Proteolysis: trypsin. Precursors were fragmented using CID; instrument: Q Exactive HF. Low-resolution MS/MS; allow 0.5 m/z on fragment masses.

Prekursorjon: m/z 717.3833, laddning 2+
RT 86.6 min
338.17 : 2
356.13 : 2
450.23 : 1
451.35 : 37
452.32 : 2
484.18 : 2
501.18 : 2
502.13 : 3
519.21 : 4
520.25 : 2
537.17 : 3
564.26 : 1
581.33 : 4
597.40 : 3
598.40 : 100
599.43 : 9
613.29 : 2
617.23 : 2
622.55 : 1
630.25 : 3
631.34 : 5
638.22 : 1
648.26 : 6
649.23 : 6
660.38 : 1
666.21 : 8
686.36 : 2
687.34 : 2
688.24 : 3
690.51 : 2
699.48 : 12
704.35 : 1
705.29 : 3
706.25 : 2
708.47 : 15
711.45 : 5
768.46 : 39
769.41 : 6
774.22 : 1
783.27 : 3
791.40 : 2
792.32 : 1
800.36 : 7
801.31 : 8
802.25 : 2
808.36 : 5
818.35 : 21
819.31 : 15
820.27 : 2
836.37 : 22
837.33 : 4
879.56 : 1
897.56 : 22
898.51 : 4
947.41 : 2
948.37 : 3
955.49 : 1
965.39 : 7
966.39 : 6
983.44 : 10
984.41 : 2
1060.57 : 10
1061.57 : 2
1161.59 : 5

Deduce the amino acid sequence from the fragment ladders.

The precursor is at m/z 717.3833, its charge is 2+, and its neutral mass is 1432.752 Da.

The y series goes from the C-terminus, and its starting value is water plus a proton (19.018):
y1 451.35: +432.33 = K(+304.21)
y2 598.40: +147.05 = F
y3 711.45: +113.05 = L/I
y4 768.46: +57.01 = G
y5 897.56: +129.10 = E
y6 1060.57: +163.01 = Y
y7 1161.59: +101.02 = T
From: last y ion; to: whole peptide (MH+); difference: 272.17 = an unresolved gap

b series read N-terminus first; origin at a proton (1.007):
b ion 537.17: +536.16 = an unresolved gap
b ion 666.21: +129.04 = E
b ion 836.37: +170.16 = possibly A + V, or G + L/I (order not shown)
b ion 983.44: +147.07 = F
From the final b ion to the full peptide (MH+, water subtracted): 432.31 = K(+304.21)

Sequence with mass gaps: <272.17>TYEGLFK[+304.2071]. Mass does not tell L from I, so L stands for either.

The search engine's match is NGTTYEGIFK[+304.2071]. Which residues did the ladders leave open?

272.17 Da is NGT, whose residues add up to 272.112.
Peptide mass: 1432.752 Da (calculated).

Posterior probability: 99%
Identified fragments:
b4-H2O+	356.13
y1+	451.35
y1+ isotope	452.32
b5-H2O+	519.21
b5+	537.17
y2+	598.40
y2+ isotope	599.43
b6-H2O+	648.26
b6-NH3+	649.23
b6+	666.21
b7-H2O+	705.29
prec-H2O++	708.47
y3+	711.45
y4+	768.46
y4+ isotope	769.41
a8+	808.36
b8-H2O+	818.35
b8+	836.37
b8+ isotope	837.33
y5+	897.56
y5+ isotope	898.51
b9-H2O+	965.39
b9+	983.44
b9+ isotope	984.41
y6+	1060.57
y6+ isotope	1061.57
y7+	1161.59